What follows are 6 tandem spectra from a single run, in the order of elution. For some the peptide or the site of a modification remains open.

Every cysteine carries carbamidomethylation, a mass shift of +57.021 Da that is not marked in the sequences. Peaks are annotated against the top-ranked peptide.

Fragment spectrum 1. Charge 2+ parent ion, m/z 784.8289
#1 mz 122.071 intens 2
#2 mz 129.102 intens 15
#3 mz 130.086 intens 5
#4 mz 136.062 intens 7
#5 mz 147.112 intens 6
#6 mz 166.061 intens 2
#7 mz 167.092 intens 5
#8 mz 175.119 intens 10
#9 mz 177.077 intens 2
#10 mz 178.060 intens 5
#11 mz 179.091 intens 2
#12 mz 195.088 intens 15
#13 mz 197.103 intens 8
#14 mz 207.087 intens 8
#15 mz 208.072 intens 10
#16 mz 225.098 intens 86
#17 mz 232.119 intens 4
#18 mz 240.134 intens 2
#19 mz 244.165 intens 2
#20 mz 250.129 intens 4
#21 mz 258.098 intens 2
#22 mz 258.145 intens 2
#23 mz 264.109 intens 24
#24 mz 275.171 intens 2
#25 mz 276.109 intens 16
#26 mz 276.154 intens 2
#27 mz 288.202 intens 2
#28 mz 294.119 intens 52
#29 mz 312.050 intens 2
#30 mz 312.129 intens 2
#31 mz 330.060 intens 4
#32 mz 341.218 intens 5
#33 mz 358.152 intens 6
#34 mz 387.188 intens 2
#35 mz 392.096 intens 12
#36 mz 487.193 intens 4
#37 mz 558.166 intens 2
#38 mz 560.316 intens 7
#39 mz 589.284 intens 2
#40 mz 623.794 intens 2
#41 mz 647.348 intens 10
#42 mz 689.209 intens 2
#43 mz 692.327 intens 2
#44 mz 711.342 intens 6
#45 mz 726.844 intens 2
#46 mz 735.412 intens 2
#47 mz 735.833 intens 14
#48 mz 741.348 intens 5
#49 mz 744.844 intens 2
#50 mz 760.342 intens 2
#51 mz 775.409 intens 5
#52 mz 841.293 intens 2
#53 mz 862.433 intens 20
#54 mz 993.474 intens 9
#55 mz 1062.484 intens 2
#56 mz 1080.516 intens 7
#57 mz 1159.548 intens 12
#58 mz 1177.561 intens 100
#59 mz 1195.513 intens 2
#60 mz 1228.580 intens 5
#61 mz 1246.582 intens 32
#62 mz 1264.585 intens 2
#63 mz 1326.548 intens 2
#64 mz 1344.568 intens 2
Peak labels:
175.119  y1 +R
288.202  y2 +L
560.316  y5 +GSQ
647.348  y6 +S
775.409  y7 +Q
862.433  y8 +S
993.474  y9 +M
1080.516  y10 +S
1177.561  y11 +P
589.284  y11^2
1344.568  y12 +S(+79.97)
225.098  b2 +SH
392.096  b3 +S(+79.97)
1062.484  y10-H2O
1159.548  y11-H2O
1246.582  y12-H3PO4
1326.548  y12-H2O
623.794  y12-H3PO4^2
692.327  y13-H3PO4^2
207.087  b2-H2O
294.119  b3-H3PO4
558.166  b5-H2O
689.209  b6-H2O
197.103  a2
735.833  prec-H3PO4^2
Proposed peptides:
1) SHS(+79.97)PSMSQSGSQLR [0.99]
Error: -1.1 ppm | Intensity explained: 68% | Bond coverage: 10 of 13 | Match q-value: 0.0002

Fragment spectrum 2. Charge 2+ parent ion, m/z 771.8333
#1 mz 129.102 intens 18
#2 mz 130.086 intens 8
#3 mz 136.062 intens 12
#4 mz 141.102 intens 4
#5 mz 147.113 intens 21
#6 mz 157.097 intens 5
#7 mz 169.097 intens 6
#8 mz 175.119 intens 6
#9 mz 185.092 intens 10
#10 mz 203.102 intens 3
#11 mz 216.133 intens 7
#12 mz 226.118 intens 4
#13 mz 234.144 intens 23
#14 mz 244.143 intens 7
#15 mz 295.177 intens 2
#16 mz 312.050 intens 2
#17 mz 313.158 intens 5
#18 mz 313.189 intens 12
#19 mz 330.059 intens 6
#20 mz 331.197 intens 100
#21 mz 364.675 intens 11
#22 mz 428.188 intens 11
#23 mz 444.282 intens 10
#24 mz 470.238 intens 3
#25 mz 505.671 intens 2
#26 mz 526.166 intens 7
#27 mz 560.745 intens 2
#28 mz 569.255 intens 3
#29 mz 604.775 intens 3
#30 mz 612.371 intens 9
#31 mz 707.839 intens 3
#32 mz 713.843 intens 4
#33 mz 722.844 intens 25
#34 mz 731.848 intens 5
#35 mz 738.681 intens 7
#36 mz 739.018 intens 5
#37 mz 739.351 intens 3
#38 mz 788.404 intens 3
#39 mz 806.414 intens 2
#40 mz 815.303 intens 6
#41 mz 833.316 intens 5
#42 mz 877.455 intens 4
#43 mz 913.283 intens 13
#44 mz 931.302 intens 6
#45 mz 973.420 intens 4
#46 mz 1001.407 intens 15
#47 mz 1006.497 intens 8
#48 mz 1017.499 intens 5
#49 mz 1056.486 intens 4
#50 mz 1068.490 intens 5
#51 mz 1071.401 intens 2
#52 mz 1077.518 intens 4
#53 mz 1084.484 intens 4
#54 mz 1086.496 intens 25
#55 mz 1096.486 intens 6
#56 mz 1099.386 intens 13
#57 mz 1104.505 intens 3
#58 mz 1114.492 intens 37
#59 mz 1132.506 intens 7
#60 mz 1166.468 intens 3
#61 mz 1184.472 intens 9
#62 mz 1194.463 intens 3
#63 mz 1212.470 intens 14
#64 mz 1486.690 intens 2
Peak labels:
147.113  y1 +K
234.144  y2 +S
331.197  y3 +P
444.282  y4 +L
612.371  y6 +PA
1017.499  y10
244.143  b2 +RS
526.166  b4 +S(+79.97)D
931.302  b8
1099.386  b10 +PA
1212.470  b11 +L
129.102  y1-H2O
130.086  y1-NH3
216.133  y2-H2O
313.189  y3-H2O
313.158  b3-H3PO4
428.188  b4-H3PO4
833.316  b8-H3PO4
913.283  b8-H2O
505.671  b9-H2O^2
1001.407  b10-H3PO4
1114.492  b11-H3PO4
1194.463  b11-H2O
1184.472  a11
722.844  prec-H3PO4^2
141.102  internal PA-CO
157.097  internal SP-CO
169.097  internal PA
185.092  internal SP
Proposed peptides:
1) RSS(+79.97)DTCGSPALPSK [0.75]
2) RS(+79.97)SDTCGSPALPSK [0.25]
Localization is not certain.

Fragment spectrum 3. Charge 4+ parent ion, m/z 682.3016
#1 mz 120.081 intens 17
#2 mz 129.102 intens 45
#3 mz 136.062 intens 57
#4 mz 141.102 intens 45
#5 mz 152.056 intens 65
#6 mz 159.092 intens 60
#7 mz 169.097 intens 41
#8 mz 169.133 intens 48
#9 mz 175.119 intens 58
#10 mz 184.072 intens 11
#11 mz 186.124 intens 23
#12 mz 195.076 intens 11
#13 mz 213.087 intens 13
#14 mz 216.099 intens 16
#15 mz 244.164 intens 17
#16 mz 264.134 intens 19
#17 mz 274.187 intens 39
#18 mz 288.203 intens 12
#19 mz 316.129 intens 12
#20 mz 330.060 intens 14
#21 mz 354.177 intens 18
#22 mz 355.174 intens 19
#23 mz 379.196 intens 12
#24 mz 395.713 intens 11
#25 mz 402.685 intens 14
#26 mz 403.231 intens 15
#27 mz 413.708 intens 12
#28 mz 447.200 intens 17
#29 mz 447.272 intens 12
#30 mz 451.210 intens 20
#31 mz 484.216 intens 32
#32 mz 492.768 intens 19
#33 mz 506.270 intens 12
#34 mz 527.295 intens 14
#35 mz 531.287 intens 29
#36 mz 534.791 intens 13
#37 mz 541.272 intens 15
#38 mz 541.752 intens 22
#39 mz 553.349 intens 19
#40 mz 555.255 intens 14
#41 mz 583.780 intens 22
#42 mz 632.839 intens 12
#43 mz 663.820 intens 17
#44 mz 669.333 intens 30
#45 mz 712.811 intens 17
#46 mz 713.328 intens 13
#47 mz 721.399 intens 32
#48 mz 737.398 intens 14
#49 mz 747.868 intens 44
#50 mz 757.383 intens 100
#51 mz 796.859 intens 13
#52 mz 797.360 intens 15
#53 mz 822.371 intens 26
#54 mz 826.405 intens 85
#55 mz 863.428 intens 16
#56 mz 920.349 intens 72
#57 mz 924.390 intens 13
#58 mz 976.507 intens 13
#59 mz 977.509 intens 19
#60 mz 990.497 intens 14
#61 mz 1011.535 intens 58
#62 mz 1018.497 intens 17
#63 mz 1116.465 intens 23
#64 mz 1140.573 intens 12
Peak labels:
175.119  y1 +R
274.187  y2 +V
403.231  y3 +E
531.287  y4 +Q
757.383  y6 +PE
379.196  y6^2
924.390  y7 +S(+79.97)
555.255  y9^2 +GK
712.811  y11^2 +WE
796.859  y13^2 +PA
826.405  y7-H3PO4
413.708  y7-H3PO4^2
1011.535  y9-H3PO4
506.270  y9-H3PO4^2
1140.573  y10-H3PO4
663.820  y11-H3PO4^2
747.868  y13-H3PO4^2
213.087  b2-H2O
920.349  b8-H2O
1116.465  b10-H2O
141.102  internal PA-CO
169.097  internal PA
186.124  internal GK
316.129  internal WE
355.174  internal PAW
484.216  internal PAWE
541.272  internal PTRGE
669.333  internal PAWEGK
159.092  W immonium
797.360  y13^2 iso1
Proposed peptides:
1) ETS(+79.97)PTRGEPVPAWEGKS(+79.97)PEQEVR [0.65]
2) ET(+79.97)SPTRGEPVPAWEGKS(+79.97)PEQEVR [0.15]
3) ETSPT(+79.97)RGEPVPAWEGKS(+79.97)PEQEVR [0.10]
Localization is not certain.

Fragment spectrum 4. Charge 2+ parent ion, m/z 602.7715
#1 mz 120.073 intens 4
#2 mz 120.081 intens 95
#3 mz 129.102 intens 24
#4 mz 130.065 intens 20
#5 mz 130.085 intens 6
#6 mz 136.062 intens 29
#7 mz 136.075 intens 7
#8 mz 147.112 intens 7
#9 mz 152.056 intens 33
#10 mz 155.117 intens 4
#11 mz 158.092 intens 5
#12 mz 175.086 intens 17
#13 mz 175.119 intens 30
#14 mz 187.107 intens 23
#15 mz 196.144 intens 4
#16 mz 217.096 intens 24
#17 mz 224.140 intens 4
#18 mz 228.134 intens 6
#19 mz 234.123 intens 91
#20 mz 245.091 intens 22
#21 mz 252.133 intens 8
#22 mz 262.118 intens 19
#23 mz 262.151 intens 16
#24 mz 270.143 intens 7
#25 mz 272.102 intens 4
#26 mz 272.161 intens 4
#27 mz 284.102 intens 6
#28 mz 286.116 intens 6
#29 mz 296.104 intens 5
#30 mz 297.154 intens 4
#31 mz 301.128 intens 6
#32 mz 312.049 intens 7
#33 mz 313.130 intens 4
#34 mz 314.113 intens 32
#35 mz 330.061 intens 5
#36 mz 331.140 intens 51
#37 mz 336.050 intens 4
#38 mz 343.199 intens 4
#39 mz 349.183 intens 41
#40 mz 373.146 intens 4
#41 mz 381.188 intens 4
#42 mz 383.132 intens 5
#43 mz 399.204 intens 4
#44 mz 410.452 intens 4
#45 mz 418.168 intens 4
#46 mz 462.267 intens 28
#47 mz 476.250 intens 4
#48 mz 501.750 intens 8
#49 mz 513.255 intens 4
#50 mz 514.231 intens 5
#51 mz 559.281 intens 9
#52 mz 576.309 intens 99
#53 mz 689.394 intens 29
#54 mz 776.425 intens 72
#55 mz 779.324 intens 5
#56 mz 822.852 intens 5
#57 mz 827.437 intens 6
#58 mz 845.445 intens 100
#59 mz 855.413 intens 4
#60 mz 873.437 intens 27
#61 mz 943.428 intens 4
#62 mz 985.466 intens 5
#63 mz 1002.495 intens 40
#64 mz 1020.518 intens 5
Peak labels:
175.119  y1 +R
262.151  y2 +S
349.183  y3 +S
462.267  y4 +L
576.309  y5 +N
689.394  y6 +L
776.425  y7 +S
943.428  y8 +S(+79.97)
262.118  b2 +NF
158.092  y1-NH3
559.281  y5-NH3
845.445  y8-H3PO4
245.091  b2-NH3
331.140  b3-H3PO4
418.168  b4-H3PO4
234.123  a2
228.134  internal LN
120.081  F immonium
Proposed peptides:
1) NFS(+79.97)SLNLSSR [0.99]
Error: -0.1 ppm | Intensity explained: 62% | Bond coverage: 8 of 9 | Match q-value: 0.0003

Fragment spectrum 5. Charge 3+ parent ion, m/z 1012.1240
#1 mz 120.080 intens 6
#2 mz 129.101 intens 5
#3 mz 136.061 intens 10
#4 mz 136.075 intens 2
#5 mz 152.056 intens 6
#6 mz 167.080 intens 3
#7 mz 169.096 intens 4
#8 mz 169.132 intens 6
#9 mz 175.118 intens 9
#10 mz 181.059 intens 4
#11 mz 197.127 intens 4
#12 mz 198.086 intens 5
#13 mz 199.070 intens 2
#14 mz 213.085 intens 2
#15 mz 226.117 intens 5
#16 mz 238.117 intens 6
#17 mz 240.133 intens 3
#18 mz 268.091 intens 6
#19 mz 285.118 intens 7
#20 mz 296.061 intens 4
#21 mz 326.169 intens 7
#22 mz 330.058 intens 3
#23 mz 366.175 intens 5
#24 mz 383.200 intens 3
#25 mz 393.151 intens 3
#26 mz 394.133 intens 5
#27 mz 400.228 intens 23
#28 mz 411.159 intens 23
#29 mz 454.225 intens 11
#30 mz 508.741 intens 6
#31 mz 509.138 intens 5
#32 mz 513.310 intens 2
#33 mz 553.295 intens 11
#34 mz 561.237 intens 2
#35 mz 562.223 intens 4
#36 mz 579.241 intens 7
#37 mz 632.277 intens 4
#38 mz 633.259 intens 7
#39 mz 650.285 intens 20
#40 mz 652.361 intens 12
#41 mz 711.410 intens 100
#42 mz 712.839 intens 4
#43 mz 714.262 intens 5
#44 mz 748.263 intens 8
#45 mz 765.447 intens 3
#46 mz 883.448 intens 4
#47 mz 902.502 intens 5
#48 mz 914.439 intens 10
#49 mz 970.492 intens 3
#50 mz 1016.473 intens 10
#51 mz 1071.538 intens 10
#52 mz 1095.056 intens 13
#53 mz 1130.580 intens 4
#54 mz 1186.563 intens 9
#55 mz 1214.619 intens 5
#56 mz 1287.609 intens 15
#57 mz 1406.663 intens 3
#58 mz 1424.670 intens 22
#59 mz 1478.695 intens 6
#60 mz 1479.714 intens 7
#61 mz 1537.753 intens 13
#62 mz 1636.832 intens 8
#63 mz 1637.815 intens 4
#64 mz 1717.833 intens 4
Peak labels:
175.118  y1 +R
400.228  y3 +PQ
513.310  y4 +L
711.410  y6 +PT
970.492  y9 +SGD
1071.538  y10 +T
1186.563  y11 +D
1287.609  y12 +T
1424.670  y13 +H
712.839  y13^2
1537.753  y14 +I
1636.832  y15 +V
1095.056  y20^2
1130.580  y21^2 +A
1214.619  y23^2 +PA
296.061  b2 +S(+79.97)Q
383.200  y3-NH3
1406.663  y13-H2O
198.086  b2-H3PO4
285.118  b3-H3PO4
509.138  b5-H3PO4
748.263  b8-H3PO4
169.096  internal PA
169.132  internal PV-CO
197.127  internal PV
213.085  internal DP
226.117  internal PQ
240.133  internal PAA
326.169  internal PVE
454.225  internal PVEQ
553.295  internal PVEQV
652.361  internal PVEQVV
Proposed peptides:
1) S(+79.97)QSGS(+79.97)PAAPVEQVVIHTDTSGDPTLPQR [0.80]
2) SQS(+79.97)GS(+79.97)PAAPVEQVVIHTDTSGDPTLPQR [0.15]
Localization is not certain.

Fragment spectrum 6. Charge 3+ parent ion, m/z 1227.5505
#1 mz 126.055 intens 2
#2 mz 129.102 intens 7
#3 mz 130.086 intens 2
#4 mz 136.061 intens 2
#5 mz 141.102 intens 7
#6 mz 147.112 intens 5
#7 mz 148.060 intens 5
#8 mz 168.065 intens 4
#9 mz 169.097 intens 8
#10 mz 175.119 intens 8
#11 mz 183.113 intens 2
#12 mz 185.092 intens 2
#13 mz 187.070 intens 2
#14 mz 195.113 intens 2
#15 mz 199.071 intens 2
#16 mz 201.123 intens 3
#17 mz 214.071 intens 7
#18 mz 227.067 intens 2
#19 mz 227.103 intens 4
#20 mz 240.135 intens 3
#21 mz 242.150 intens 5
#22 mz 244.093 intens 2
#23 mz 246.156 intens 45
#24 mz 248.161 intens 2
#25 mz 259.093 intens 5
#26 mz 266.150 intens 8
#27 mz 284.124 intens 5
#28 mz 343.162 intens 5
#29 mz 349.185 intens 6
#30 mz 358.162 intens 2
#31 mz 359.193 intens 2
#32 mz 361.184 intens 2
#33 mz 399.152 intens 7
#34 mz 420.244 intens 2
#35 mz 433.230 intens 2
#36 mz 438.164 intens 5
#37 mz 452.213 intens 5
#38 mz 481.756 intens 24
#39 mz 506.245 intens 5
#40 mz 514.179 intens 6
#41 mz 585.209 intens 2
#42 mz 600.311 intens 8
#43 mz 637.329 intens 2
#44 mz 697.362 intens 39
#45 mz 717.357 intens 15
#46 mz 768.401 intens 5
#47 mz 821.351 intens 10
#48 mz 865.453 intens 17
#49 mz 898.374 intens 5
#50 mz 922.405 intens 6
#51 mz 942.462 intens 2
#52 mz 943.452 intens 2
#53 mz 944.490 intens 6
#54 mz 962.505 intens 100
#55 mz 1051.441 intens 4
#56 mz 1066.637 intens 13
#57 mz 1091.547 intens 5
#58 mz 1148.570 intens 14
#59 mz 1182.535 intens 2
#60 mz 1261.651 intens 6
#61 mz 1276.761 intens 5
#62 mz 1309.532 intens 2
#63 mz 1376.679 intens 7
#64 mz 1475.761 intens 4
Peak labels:
175.119  y1 +R
246.156  y2 +A
361.184  y3 +D
600.311  y6 +PAA
697.362  y7 +P
349.185  y7^2
768.401  y8 +A
865.453  y9 +P
433.230  y9^2
962.505  y10 +P
481.756  y10^2
1091.547  y11 +E
1148.570  y12 +G
1261.651  y13 +L
1376.679  y14 +D
1475.761  y15 +V
169.097  b2 +AP
585.209  b6
1182.535  b11
944.490  y10-H2O
898.374  b18-H3PO4^2
141.102  a2
183.113  internal LS-H2O
187.070  internal EG
195.113  internal PP
201.123  internal LS
227.103  internal PE
240.135  internal PAA
242.150  internal LQ
244.093  internal GEG
266.150  internal PPA
284.124  internal PEG
343.162  internal QVD
399.152  internal PEGD
452.213  internal PPAAD
514.179  internal PEGDD
Proposed peptides:
1) APEGDDFLSLHADS(+79.97)DGEGALQVDLGEPPAPPAADAR [0.70]
2) APEGDDFLS(+79.97)LHADSDGEGALQVDLGEPPAPPAADAR [0.20]
Localization is not certain.

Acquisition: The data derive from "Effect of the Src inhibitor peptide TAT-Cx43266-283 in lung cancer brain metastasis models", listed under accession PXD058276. Sampled organism(s): Mus musculus. The study tests whether the Src inhibitor peptide TAT-Cx43266-283 acts against lung cancer brain metastasis, using cancer stem cells from the murine LLC lung cancer line in vitro and as intracranial implants in immunocompetent mice. Phosphoproteomics of cells or brain tumour tissue was used to find signalling pathways changed by the peptide. Sample conditions: extract: phosphopeptides (titanium dioxide enrichment). The protein sample was treated with trypsin for digestion. The instrument used was Q Exactive.